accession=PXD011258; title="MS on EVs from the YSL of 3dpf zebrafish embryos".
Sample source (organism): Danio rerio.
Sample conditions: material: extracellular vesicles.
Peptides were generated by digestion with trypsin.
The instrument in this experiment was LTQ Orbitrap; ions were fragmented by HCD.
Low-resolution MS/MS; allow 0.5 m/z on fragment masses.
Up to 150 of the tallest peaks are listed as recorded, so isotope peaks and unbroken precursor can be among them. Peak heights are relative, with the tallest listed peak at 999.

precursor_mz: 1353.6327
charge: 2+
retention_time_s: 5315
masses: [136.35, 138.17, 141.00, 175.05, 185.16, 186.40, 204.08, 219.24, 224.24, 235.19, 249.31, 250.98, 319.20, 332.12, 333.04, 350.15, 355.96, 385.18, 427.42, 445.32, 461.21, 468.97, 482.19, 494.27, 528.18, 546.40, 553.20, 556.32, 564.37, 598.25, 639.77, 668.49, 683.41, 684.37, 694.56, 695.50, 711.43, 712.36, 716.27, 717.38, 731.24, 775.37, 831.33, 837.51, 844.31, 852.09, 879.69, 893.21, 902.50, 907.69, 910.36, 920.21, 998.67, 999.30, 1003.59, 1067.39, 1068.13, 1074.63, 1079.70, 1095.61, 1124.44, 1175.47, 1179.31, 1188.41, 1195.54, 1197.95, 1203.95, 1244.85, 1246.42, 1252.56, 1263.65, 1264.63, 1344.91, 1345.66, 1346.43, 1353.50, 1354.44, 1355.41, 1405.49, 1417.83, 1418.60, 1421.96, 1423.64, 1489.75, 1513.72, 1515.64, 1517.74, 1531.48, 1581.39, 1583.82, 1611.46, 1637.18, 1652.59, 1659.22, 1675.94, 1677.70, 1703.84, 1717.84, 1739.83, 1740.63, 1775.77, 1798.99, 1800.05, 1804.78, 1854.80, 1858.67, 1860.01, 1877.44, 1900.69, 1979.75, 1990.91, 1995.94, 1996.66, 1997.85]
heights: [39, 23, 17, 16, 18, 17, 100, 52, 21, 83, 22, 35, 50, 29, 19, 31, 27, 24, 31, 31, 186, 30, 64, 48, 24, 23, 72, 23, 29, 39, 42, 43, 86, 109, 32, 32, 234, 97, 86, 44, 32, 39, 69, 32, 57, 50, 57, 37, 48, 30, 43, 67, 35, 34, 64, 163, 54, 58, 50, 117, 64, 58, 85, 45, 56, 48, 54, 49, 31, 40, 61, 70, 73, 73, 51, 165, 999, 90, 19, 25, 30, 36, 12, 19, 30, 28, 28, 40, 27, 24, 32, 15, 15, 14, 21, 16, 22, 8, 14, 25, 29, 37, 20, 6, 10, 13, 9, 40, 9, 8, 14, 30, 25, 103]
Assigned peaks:
204.08	y2
319.20	y3
482.19	y4
553.20	y5
716.27	y6
831.33	y7
902.50	y8
1175.47	y11
1740.63	y16
1995.94	y19
998.67	y19^2
1244.85	y23^2
332.12	b3
461.21	b4
711.43	b6
1095.61	b10
1703.84	b16
1804.78	b17
1990.91	b19
556.32	b5-18
1263.65	b12-18
1513.72	b14-18
683.41	a6
1067.39	y20^2 or a10
1344.91	precursor-18^2
712.36	b6 13C
717.38	y6 13C
Top candidate: FAIEIHPTGEVSSYTATADYAYDGK
Reliability: 0.99
Calculated monoisotopic mass: 2705.2497 Da | Mass error: +0.4 ppm | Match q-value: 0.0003